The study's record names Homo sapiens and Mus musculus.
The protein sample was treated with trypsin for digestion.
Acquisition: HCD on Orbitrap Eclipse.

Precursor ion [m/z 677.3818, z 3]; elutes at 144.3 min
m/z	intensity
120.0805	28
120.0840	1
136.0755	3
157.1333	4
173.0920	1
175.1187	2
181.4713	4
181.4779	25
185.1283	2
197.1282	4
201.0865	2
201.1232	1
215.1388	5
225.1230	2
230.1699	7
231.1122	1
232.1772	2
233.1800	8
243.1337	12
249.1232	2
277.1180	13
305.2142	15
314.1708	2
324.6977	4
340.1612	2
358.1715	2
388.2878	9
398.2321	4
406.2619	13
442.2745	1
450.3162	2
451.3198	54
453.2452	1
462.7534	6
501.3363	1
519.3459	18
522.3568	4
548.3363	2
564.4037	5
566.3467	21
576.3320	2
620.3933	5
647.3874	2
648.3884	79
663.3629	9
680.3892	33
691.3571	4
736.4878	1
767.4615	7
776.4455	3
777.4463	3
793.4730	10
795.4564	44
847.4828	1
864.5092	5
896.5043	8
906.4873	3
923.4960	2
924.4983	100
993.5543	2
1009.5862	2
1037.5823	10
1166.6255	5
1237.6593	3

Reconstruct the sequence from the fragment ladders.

In neutral form, the 3+ precursor at m/z 677.3818 has a mass of 2029.124 Da.

y series | from C-terminus | start H2O + H+ (19.018):
y1 451.3198: +432.3020 = K(+304.21)
y2 566.3467: +115.0269 = D
y3 680.3892: +114.0425 = N
y4 793.4730: +113.0838 = L/I
y5 864.5092: +71.0362 = A
y6 993.5543: +129.0451 = E
From the last y ion to the intact peptide (MH+): 1036.58 = an unread stretch

b ladder as read from the N-terminus, with a proton (1.007) as the base:
b1 406.2619: +405.2546 = T with the terminal +304.21
b2 519.3459: +113.0840 = L/I
b3 648.3884: +129.0425 = E
b4 795.4564: +147.0680 = F
b5 924.4983: +129.0419 = E
b6 1037.5823: +113.0840 = L/I
b7 1166.6255: +129.0432 = E
b8 1237.6593: +71.0338 = A

Spectrum assigned to (+304.21)-TLEFELEALNDK(+304.21) (calc. 2029.123 Da). Telling L from I takes more than these masses.

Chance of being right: 99%
Peak identities:
mz,ion
120.0805,imm. F
157.1333,int(AL-CO)
173.0920,int(EA-CO)
185.1283,int(AL)
201.0865,int(EA)
215.1388,int(LE-CO)
225.1230,int(LE-H2O)
243.1337,int(LE)
249.1232,int(EF-CO)
277.1180,int(EF)
305.2142,whole tag
314.1708,int(LEA)
406.2619,b1+
451.3198,y1+
501.3363,b2-H2O+
519.3459,b2+
548.3363,y2-H2O+
566.3467,y2+
620.3933,a3+
648.3884,b3+
663.3629,y3-NH3+
680.3892,y3+
767.4615,a4+
776.4455,y4-NH3+
777.4463,b4-H2O+
793.4730,y4+
795.4564,b4+
847.4828,y5-NH3+
864.5092,y5+
896.5043,a5+
906.4873,b5-H2O+
924.4983,b5+
993.5543,y6+
1009.5862,a6+
1037.5823,b6+
1166.6255,b7+
1237.6593,b8+